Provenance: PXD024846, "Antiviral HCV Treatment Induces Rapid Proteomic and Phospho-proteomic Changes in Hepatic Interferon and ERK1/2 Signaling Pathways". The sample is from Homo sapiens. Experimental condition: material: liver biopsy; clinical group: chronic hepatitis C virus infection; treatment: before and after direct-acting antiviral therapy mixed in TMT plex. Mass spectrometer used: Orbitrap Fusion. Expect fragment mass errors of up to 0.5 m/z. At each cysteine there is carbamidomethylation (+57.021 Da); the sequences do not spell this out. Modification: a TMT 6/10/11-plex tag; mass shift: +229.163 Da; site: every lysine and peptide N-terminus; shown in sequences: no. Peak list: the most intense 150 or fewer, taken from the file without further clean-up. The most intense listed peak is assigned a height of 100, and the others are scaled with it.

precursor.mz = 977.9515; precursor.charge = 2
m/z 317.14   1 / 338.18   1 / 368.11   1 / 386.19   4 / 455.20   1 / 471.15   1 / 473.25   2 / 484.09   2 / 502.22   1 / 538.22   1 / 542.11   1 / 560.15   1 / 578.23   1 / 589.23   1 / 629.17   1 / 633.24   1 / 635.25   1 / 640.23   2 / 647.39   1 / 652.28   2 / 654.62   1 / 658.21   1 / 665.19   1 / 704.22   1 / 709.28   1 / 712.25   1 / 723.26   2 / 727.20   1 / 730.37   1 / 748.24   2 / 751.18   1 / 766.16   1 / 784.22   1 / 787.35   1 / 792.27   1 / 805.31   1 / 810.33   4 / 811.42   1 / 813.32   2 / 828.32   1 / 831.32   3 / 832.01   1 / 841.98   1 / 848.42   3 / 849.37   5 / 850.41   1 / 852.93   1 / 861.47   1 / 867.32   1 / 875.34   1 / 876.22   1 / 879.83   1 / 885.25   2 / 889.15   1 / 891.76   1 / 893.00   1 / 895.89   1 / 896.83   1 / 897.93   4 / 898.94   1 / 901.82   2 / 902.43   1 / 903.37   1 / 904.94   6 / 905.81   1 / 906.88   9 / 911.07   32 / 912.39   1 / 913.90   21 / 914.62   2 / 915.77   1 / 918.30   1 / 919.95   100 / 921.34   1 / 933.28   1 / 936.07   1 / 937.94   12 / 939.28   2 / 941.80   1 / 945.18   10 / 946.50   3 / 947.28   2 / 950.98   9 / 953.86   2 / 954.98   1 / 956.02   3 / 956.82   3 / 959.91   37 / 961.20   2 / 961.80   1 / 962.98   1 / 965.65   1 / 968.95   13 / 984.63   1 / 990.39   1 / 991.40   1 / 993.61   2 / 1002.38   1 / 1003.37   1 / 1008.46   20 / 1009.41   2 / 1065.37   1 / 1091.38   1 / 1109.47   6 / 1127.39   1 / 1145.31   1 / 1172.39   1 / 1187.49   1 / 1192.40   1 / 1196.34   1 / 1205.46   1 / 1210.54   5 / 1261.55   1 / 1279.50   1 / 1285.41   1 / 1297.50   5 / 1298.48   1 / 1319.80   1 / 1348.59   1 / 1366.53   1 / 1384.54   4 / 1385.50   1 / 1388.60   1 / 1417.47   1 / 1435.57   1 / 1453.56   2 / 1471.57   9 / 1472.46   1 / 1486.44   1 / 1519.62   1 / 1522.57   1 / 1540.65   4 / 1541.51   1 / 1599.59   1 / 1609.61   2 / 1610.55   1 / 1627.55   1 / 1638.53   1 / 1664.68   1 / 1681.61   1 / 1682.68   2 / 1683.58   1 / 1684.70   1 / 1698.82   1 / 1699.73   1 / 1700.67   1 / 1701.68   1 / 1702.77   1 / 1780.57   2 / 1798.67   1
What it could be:
1. SS[Phospho]SSSTTPTSANSLYR: 80%
2. S[Phospho]SSSSTTPTSANSLYR: 15%
3. SSS[Phospho]SSTTPTSANSLYR: 5%
Too few site-determining ions to place the modification firmly.
Protein: Cingulin-like protein 1 (CGNL1, Q0VF96) | Protein's organism: Homo sapiens
Annotation for the leading candidate:
mz,ion
810.33,y7
1008.46,y9
1109.47,y10
1210.54,y11
1297.50,y12
1384.54,y13
1471.57,y14
1540.65,y15-H3PO4
386.19,b2-H3PO4
473.25,b3-H3PO4
560.15,b4-H3PO4
748.24,b6-H3PO4
849.37,b7-H3PO4
946.50,b8-H3PO4
1205.46,b11-H3PO4
1519.62,b14-H3PO4
1682.68,b15-H3PO4
968.95,parent-H2O 2+
811.42,y7 M+1
850.41,b7-H3PO4 M+1
1009.41,y9 M+1
1298.48,y12 M+1
1385.50,y13 M+1
1472.46,y14 M+1
1541.51,y15-H3PO4 M+1
1683.58,b15-H3PO4 M+1